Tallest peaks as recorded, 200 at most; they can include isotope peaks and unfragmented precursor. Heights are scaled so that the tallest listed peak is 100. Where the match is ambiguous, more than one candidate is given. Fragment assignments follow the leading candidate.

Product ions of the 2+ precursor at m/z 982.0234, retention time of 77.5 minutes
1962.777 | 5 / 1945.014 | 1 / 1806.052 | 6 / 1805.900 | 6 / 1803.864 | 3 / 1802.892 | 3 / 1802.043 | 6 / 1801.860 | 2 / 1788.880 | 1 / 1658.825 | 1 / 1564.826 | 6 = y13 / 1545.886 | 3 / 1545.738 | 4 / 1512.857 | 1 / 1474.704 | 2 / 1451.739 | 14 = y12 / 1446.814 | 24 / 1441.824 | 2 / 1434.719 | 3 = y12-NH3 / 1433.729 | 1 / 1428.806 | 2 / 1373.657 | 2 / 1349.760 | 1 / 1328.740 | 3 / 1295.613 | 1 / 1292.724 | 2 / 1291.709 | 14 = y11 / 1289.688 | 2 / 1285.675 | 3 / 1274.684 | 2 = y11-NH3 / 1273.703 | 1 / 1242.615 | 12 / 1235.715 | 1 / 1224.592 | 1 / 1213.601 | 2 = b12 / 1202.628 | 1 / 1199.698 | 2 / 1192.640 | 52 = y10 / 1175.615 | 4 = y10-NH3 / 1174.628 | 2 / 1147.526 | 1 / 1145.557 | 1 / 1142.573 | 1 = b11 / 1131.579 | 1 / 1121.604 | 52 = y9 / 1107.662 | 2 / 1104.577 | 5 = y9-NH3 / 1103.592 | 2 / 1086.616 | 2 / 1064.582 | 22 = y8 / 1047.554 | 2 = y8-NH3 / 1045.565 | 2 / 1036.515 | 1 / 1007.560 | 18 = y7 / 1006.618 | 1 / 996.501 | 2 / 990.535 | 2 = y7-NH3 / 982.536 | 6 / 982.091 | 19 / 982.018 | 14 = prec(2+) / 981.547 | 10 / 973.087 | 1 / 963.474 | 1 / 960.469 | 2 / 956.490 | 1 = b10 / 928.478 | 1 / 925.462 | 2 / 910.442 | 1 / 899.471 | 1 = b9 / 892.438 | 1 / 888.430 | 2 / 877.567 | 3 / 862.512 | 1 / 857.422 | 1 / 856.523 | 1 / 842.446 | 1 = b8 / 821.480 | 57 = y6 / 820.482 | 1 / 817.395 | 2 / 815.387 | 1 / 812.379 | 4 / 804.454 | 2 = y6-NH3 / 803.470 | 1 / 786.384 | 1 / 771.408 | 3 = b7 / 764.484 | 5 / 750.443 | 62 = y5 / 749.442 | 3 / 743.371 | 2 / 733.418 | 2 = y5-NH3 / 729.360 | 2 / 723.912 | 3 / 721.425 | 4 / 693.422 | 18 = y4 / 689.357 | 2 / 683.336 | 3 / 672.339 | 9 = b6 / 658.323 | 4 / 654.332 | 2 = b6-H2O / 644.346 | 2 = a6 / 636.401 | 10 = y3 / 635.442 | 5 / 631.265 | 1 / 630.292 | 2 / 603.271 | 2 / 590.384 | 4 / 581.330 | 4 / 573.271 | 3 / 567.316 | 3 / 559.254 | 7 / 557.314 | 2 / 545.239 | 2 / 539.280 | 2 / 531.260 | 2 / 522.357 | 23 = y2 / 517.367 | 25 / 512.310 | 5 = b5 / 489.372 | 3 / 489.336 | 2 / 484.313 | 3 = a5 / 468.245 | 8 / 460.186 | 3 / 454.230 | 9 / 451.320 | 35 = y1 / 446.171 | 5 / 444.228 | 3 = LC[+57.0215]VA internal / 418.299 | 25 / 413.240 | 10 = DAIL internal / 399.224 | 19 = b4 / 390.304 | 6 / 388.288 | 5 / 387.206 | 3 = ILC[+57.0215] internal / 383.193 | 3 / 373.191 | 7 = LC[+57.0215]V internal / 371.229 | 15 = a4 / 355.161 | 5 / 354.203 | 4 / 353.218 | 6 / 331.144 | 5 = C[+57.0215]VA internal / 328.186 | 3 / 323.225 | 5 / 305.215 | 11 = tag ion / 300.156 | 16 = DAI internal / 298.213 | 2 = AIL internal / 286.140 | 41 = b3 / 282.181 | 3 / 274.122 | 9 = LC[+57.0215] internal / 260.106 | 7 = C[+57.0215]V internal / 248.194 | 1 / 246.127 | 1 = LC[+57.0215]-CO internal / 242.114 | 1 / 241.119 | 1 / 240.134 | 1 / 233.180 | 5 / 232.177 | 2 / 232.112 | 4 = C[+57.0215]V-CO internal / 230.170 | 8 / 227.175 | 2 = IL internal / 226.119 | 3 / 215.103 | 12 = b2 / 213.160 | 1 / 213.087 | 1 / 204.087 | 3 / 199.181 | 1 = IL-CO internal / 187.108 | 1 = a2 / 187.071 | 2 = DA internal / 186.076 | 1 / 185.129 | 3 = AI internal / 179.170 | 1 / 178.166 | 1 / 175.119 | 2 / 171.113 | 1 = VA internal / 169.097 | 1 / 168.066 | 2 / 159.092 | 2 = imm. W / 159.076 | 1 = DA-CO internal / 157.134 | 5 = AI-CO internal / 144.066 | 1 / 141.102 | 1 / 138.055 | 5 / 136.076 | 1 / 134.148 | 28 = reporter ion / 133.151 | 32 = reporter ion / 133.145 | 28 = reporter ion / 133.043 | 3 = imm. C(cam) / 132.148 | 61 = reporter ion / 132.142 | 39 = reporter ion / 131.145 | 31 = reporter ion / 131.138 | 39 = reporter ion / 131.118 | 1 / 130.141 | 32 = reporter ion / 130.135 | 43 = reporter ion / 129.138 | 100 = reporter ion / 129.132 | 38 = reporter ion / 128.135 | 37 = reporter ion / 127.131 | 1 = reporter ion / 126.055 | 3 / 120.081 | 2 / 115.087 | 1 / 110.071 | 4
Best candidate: VDAILC[+57.0215]VAGGWAGGNAK[+304.2071]
Probability correct: 0.99
Chemical formula: C80[13C]7H140N22[15N]2O25S; Calculated mass: 1962.0318 Da; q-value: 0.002; Organism: Rattus norvegicus; Residues whose order the peaks leave open: V1-D2

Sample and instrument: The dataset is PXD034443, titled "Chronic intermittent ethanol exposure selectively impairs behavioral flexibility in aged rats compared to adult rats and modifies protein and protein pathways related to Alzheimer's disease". Organism(s): Rattus norvegicus. Recorded for this sample: material: hippocampus; time: aged (70 weeks old at start); tmt mix: ethanol gavage and water gavage rats; fraction: 7. enzyme=trypsin. The spectra were recorded on Q Exactive HF.